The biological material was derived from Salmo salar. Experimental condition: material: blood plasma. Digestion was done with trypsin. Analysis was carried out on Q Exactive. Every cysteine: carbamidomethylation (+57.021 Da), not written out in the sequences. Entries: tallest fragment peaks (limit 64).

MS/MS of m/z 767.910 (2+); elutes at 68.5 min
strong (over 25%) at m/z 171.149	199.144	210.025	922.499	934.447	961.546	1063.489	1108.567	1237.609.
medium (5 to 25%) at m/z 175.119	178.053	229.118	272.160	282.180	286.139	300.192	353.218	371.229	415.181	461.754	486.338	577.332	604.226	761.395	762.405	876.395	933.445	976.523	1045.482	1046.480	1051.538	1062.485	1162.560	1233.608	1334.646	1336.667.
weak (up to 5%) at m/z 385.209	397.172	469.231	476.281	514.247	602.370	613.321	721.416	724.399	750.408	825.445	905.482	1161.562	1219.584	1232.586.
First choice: VVVEGEPTFTTVTR (99%)
Modified residues: none
Molecular formula: C68H111N17O23
Monoisotopic mass: 1533.8039 Da
Matched intensity: 51%
Bonds covered: 10 of 13
Protein: Periostin isoform X1 (postna, A0ABM3CHZ7)
Taxon: Salmo salar
Observed mass: 1533.805 Da
Residues whose order the peaks leave open: T11-T13
Assigned peaks: 175.119 -> y1+ | 476.281 -> y4+ | 577.332 -> y5+ | 724.399 -> y6+ | 825.445 -> y7+ | 922.499 -> y8+ | 461.754 -> y8++ | 1051.538 -> y9+ | 1108.567 -> y10+ | 1237.609 -> y11+ | 1336.667 -> y12+ | 199.144 -> b2+ | 613.321 -> b6+ | 905.482 -> y8-NH3+ | 1219.584 -> y11-H2O+ | 171.149 -> a2+ | 229.118 -> internal-VE | 286.139 -> internal-VEG | 385.209 -> internal-VVEG | 415.181 -> internal-VEGE
Likely interfering peptide: VVTAVEGDCDVVLR [z=2] - 300.192 -> b3+ | 371.229 -> b4+ | 486.338 -> y4+ | 761.395 -> y6+ | 933.445 -> y8+ | 1062.485 -> y9+ | 1161.562 -> y10+